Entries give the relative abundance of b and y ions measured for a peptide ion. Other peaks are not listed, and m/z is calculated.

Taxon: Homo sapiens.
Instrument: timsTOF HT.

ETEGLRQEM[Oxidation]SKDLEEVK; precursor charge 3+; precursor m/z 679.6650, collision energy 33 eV
```text
246.1812: 70 = y(2)
375.2238: 51 = y(3)
504.2664: 99 = y(4)
612.2949: 100 = y(10)++
686.3468: 35 = b(6)
732.3774: 55 = y(6)
860.4724: 44 = y(7)
896.4069: 88 = b(15)++
903.9487: 51 = y(15)++
943.4479: 48 = b(8)
1177.5154: 51 = b(10)
```

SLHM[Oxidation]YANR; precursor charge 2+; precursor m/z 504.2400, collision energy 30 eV
```text
289.1619: 7 = y(2)
338.1823: 51 = b(3)
360.1990: 28 = y(3)
485.2177: 9 = b(4)
523.2623: 87 = y(4)
648.2810: 5 = b(5)
670.2977: 100 = y(5)
719.3181: 7 = b(6)
807.3566: 23 = y(6)
833.3610: 5 = b(7)
920.4407: 5 = y(7)
```

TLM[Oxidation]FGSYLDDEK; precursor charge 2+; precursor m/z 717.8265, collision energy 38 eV
```text
215.1390: 11 = b(2)
276.1554: 15 = y(2)
362.1744: 15 = b(3)
391.1823: 17 = y(3)
506.2093: 53 = y(4)
509.2428: 13 = b(4)
566.2643: 14 = b(5)
619.2933: 24 = y(5)
653.2963: 3 = b(6)
782.3567: 31 = y(6)
816.3597: 6 = b(7)
869.3887: 24 = y(7)
926.4102: 100 = y(8)
929.4437: 10 = b(8)
1044.4707: 3 = b(9)
1073.4786: 67 = y(9)
1220.5140: 21 = y(10)
1288.5402: 3 = b(11)
1333.5980: 3 = y(11)
```

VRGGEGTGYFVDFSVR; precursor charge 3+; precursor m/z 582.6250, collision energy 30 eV
```text
357.6801: 13 = b(8)++
361.2194: 10 = y(3)
361.6952: 24 = y(6)++
370.2197: 12 = b(4)
499.2623: 28 = b(5)
508.2878: 100 = y(4)
512.7460: 19 = b(10)++
556.2838: 11 = b(6)
623.3148: 51 = y(5)
624.3064: 11 = y(11)++
657.3315: 21 = b(7)
714.3529: 66 = b(8)
722.3832: 34 = y(6)
823.8997: 11 = y(15)++
869.4516: 37 = y(7)
877.4163: 52 = b(9)
1024.4846: 18 = b(10)
1032.5149: 17 = y(8)
1089.5364: 11 = y(9)
1123.5531: 13 = b(11)
```

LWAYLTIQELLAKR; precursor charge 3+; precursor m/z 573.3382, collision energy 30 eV
```text
300.1707: 34 = b(2)
303.2139: 20 = y(2)
374.2510: 29 = y(3)
429.2638: 38 = y(7)++
485.8058: 23 = y(8)++
487.3351: 36 = y(4)
536.3297: 100 = y(9)++
592.8717: 32 = y(10)++
600.4191: 22 = y(5)
647.3552: 19 = b(5)
674.4034: 30 = y(11)++
709.9219: 76 = y(12)++
729.4617: 91 = y(6)
748.4028: 27 = b(6)
857.5203: 27 = y(7)
861.4869: 29 = b(7)
970.6044: 21 = y(8)
1071.6521: 57 = y(9)
```

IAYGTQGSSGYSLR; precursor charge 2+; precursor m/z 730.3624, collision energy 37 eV
```text
375.2350: 43 = y(3)
405.2133: 39 = b(4)
506.2609: 33 = b(5)
538.2984: 24 = y(4)
595.3198: 42 = y(5)
634.3195: 42 = b(6)
682.3519: 60 = y(6)
691.3409: 39 = b(7)
769.3839: 41 = y(7)
826.4053: 100 = y(8)
922.4265: 67 = b(10)
954.4639: 60 = y(9)
1055.5116: 36 = y(10)
1112.5331: 53 = y(11)
1275.5964: 20 = y(12)
1346.6335: 33 = y(13)
```

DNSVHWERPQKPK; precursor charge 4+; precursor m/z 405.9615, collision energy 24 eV
```text
317.1092: 38 = b(3)
441.7614: 32 = y(7)++
534.8011: 100 = y(8)++
603.3306: 30 = y(9)++
652.8647: 36 = y(10)++
696.3807: 33 = y(11)++
1068.5948: 22 = y(8)
```

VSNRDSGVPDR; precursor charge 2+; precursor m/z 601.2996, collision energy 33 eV
```text
387.1987: 83 = y(3)
457.2518: 100 = b(4)
543.2885: 62 = y(5)
572.2787: 53 = b(5)
630.3206: 65 = y(6)
716.3322: 58 = b(7)
745.3475: 32 = y(7)
815.4006: 38 = b(8)
901.4486: 36 = y(8)
1027.4803: 46 = b(10)
```

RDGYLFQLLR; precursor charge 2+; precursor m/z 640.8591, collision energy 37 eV
```text
272.1353: 100 = b(2)
492.2201: 49 = b(4)
605.3042: 67 = b(5)
752.3726: 38 = b(6)
789.4981: 42 = y(6)
880.4312: 27 = b(7)
993.5153: 43 = b(8)
1009.5829: 95 = y(8)
1106.5994: 44 = b(9)
1124.6099: 57 = y(9)
```

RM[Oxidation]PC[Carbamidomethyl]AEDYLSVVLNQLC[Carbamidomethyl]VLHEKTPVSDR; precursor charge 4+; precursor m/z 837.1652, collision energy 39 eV
```text
281.1172: 5 = b(4)++
304.1438: 4 = b(2)
316.6358: 5 = b(5)++
381.1571: 14 = b(6)++
401.1966: 3 = b(3)
438.6706: 41 = b(7)++
520.2022: 20 = b(8)++
561.2272: 10 = b(4)
576.7443: 15 = b(9)++
620.2603: 29 = b(10)++
632.2643: 3 = b(5)
640.8515: 3 = y(11)++
669.7945: 4 = b(11)++
719.3287: 7 = b(12)++
720.8668: 5 = y(12)++
761.3069: 21 = b(6)
775.8707: 3 = b(13)++
777.4089: 6 = y(13)++
841.4382: 3 = y(14)++
876.3339: 100 = b(7)
896.9214: 3 = b(15)++
898.4596: 7 = y(15)++
931.4843: 4 = y(8)
953.4635: 4 = b(16)++
955.0016: 6 = y(16)++
1004.5358: 10 = y(17)++
1039.3972: 47 = b(8)
1054.0701: 5 = y(18)++
1068.5432: 5 = y(9)
1097.5861: 10 = y(19)++
1152.4812: 7 = b(9)
1154.1281: 3 = y(20)++
1235.6598: 5 = y(21)++
1239.5133: 11 = b(10)
1293.1732: 2 = y(22)++
1338.5817: 7 = b(11)
1357.6946: 3 = y(23)++
1393.2131: 2 = y(24)++
1437.6501: 3 = b(12)
1440.7263: 2 = y(12)
1550.7341: 3 = b(13)
1553.8104: 3 = y(13)
```

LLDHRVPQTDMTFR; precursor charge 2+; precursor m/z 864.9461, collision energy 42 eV
```text
479.2613: 100 = b(4)
554.2755: 76 = y(4)
635.3624: 98 = b(5)
995.4615: 78 = y(8)
1094.5299: 78 = y(9)
1250.6310: 46 = y(10)
```

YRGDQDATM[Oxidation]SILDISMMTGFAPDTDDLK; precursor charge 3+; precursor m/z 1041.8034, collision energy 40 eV
```text
377.1932: 71 = b(3)
490.2508: 19 = y(4)
492.2201: 34 = b(4)
571.2325: 62 = b(10)++
591.2985: 48 = y(5)
684.3167: 46 = b(12)++
721.3206: 51 = y(13)++
741.8301: 22 = b(13)++
798.3721: 87 = b(14)++
803.3781: 100 = y(7)
806.3428: 19 = b(7)
841.8881: 60 = b(15)++
874.4153: 52 = y(8)
972.9286: 38 = b(17)++
1021.4836: 34 = y(9)
1023.4525: 77 = b(18)++
1035.4921: 54 = y(19)++
1051.9633: 97 = b(19)++
1078.5051: 21 = y(10)
1125.4974: 36 = b(20)++
1141.4579: 17 = b(10)
1161.0160: 36 = b(21)++
1179.5529: 24 = y(11)
1209.5424: 32 = b(22)++
1310.5933: 39 = y(12)
1489.1487: 45 = b(27)++
1528.6658: 21 = y(14)
```

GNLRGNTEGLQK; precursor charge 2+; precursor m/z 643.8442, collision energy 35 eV
```text
275.1714: 78 = y(2)
285.1557: 100 = b(3)
445.2769: 75 = y(4)
574.3195: 90 = y(5)
612.3212: 38 = b(6)
713.3689: 87 = b(7)
789.4101: 70 = y(7)
842.4115: 61 = b(8)
899.4330: 99 = b(9)
1012.5170: 66 = b(10)
1140.5756: 35 = b(11)
```

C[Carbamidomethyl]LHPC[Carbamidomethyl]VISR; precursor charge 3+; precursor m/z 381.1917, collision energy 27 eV
```text
262.1510: 46 = y(2)
375.2350: 78 = y(3)
411.1809: 27 = b(3)
474.3035: 66 = y(4)
508.2337: 53 = b(4)
634.3341: 59 = y(5)
668.2643: 67 = b(5)
731.3868: 100 = y(6)
```